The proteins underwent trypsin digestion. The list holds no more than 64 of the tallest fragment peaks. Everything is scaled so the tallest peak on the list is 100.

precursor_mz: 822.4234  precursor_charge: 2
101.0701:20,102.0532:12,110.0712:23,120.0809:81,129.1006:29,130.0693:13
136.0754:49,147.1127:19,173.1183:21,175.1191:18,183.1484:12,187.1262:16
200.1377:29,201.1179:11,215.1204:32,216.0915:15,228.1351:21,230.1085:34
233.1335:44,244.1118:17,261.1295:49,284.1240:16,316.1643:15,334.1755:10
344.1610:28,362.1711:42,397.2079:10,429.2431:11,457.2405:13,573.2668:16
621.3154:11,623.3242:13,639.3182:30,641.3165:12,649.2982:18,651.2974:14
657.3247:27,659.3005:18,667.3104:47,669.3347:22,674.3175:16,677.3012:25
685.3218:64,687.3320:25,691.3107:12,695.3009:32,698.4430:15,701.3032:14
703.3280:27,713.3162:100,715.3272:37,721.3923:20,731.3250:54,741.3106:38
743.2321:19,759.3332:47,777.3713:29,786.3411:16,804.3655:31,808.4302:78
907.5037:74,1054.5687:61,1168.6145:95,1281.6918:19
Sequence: GGTFLNFVSYAAGALR
ID confidence: high
Formula: C76H114N20O21
Calculated mass: 1642.8467 Da
Precursor error: -8.8 ppm
Matched intensity: 28%
Bond coverage: 7 of 15
Precursor neutral mass: 1642.832 Da
Peptide ends: one end was not made by the enzyme
Order not shown by the fragments: G1-F4, Y10-L15
Fragment matches: y1 (175.1191), y7 (721.3923), y8 (808.4302), y9 (907.5037), y10 (1054.5687), y11 (1168.6145), y12 (1281.6918), b6-NH3 (573.2668), FVS-H2O internal (316.1643), FVS internal (334.1755), immonium F (120.0809), immonium Y (136.0754)